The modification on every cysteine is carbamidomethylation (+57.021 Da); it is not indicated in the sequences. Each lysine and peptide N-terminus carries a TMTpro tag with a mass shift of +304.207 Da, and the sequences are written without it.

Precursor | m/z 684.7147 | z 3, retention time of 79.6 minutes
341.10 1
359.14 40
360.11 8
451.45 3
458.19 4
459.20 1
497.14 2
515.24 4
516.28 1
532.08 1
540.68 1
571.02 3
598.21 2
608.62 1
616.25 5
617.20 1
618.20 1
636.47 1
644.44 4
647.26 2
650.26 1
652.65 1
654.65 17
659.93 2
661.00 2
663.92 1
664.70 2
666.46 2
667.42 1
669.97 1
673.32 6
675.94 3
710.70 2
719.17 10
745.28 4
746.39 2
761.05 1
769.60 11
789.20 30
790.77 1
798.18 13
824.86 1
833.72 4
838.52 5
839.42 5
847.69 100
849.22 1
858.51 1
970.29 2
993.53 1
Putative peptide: LLIYDASNLETGVPSR (0.99)
Monoisotopic mass: 2051.1224 Da | Error: -0.0 ppm | Share of listed intensity explained: 81% | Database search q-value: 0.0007 | Source protein: Immunoglobulin kappa variable 1-33 (IGKV1-33, P01594) | Residues: 68-83 | Taxon: Homo sapiens | Order not fixed by the main ion series: L1-I3, Y4-L9, P14-R16
Annotated peaks: 359.14 is y(3), 360.11 is y(3)+i, 458.19 is y(4), 459.20 is y(4)+i, 515.24 is y(5), 516.28 is y(5)+i, 616.25 is y(6), 617.20 is y(6)+i, 644.44 is b(3), 654.65 is b(9)(2+), 719.17 is b(10)(2+), 745.28 is y(7), 746.39 is y(7)+i, 769.60 is b(11)(2+), 789.20 is b(12)-H2O(2+), 798.18 is b(12)(2+), 838.52 is b(13)-H2O(2+), 847.69 is b(13)(2+)

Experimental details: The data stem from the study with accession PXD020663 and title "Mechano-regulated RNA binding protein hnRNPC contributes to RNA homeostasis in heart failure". Organism of origin: Homo sapiens. Protein digestion was performed with trypsin. The fragmentation method was CID, and the measurements were made on Orbitrap Fusion Lumos. Fragments were measured at unit resolution, so match them within 0.5 m/z.